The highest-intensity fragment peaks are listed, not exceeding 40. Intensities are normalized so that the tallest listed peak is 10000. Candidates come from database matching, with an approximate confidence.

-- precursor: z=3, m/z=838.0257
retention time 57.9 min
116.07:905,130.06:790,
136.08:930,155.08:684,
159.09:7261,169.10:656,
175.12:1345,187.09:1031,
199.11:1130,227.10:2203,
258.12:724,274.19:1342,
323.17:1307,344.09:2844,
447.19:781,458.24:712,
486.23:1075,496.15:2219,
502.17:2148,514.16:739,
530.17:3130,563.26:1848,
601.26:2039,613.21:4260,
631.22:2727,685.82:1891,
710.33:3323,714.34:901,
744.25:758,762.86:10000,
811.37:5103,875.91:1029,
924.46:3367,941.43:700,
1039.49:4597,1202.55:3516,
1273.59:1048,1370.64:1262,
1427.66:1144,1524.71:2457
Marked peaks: 175.12 [y_1 +R], 274.19 [y_2 +V], 563.26 [y_4 +C[+57.0215]E], 710.33 [y_5 +F], 811.37 [y_6 +T], 924.46 [y_7 +L], 1039.49 [y_8 +D], 1202.55 [y_9 +Y], 1273.59 [y_10 +A], 1370.64 [y_11 +P], 685.82 [y_11++], 1427.66 [y_12 +G], 714.34 [y_12++], 1524.71 [y_13 +P], 762.86 [y_13++], 875.91 [y_15++ +PE], 941.43 [y_16++ +M], 344.09 [b_3 +C[+39.9949]EA], 530.17 [b_4 +W], 631.22 [b_5 +T], 613.21 [b_5-H2O], 744.25 [b_6-H2O], 502.17 [a_4], 155.08 [PG internal], 169.10 [PA internal], 199.11 [PE-CO internal], 227.10 [PE internal], 258.12 [AW internal], 323.17 [PGPA internal], 447.19 [PAYD internal], 486.23 [PGPAY internal], 601.26 [PGPAYD internal], 136.08 [imm. Y], 159.09 [imm. W]
Top hit: C[+39.9949]EAWTMPEPGPAYDLTFC[+57.0215]EVR (70%)

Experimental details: The material is from Homo sapiens. Deep label-free proteomics of cardiac biopsies taken during mitral valve surgery from patients with mitral valve regurgitation and dilated left atrium but no atrial fibrillation, comparing right atrium, left atrium and left ventricle. These runs cover only right atrial biopsies from three individuals, each pre-fractionated into 12 high-pH fractions. Conditions of this sample: material: right atrium biopsy; clinical group: mitral valve regurgitation; fraction: 3. The protease here was trypsin. The instrument in this experiment was Q Exactive; ions were fragmented by HCD.